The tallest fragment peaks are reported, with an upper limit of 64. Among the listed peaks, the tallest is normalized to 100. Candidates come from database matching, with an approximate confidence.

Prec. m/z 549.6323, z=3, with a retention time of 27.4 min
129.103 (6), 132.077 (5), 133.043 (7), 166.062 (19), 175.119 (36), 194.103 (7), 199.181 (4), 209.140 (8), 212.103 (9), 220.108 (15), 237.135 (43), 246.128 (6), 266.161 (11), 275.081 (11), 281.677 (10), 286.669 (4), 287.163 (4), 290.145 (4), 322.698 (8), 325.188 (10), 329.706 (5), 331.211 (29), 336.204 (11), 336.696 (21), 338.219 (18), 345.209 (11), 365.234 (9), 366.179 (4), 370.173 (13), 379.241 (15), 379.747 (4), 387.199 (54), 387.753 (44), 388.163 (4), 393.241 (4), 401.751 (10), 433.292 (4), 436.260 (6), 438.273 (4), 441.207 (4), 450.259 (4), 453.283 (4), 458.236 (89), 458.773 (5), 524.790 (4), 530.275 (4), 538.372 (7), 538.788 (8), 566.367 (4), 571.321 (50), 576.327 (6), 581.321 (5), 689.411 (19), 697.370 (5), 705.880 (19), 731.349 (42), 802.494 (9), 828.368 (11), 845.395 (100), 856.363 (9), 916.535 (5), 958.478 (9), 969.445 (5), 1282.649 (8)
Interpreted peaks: 175.119 = y1; 290.145 = y2; 387.199 = y3; 194.103 = y3(2+); 458.236 = y4; 571.321 = y5; 731.349 = y6; 366.179 = y6(2+); 845.395 = y7; 958.478 = y8; 1282.649 = y11; 705.880 = y12(2+); 237.135 = b2; 365.234 = b3; 576.327 = b5; 689.411 = b6; 345.209 = b6(2+); 802.494 = b7; 401.751 = b7(2+); 916.535 = b8; 458.773 = b8(2+); 538.788 = b9(2+); 370.173 = y3-NH3; 441.207 = y4-NH3; 828.368 = y7-NH3; 697.370 = y12-NH3(2+); 336.204 = b6-H2O(2+); 336.696 = b6-NH3(2+); 393.241 = b7-NH3(2+); 450.259 = b8-NH3(2+); 530.275 = b9-NH3(2+); 209.140 = a2; 212.103 = int(PN); 266.161 = int(HK); 275.081 = int(NC(+57.02)); 325.188 = int(PNL); 388.163 = int(INC(+57.02)); 438.273 = int(PNLI); 453.283 = int(KPNL); 133.043 = C(cam) immonium
Top candidate: VHKPNLINC(+57.02)LAPDR
Confidence: confident
Competing matches: n/a
PTMs: carbamidomethylation on C9
Cleavages seen: 11 of 13
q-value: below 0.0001
Source protein: Outer membrane protein A (ompA, A0A6L9JDQ2)
Location: 333-346
Protein's organism: Photorhabdus laumondii
Measured neutral mass: 1645.875 Da
Order not shown by the fragments: V1-H2, P4-N5

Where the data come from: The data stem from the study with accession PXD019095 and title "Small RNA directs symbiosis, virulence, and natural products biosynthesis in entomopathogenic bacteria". Sampled organism(s): Photorhabdus laumondii. The sample was digested using trypsin. Mass spectrometer: Q Exactive.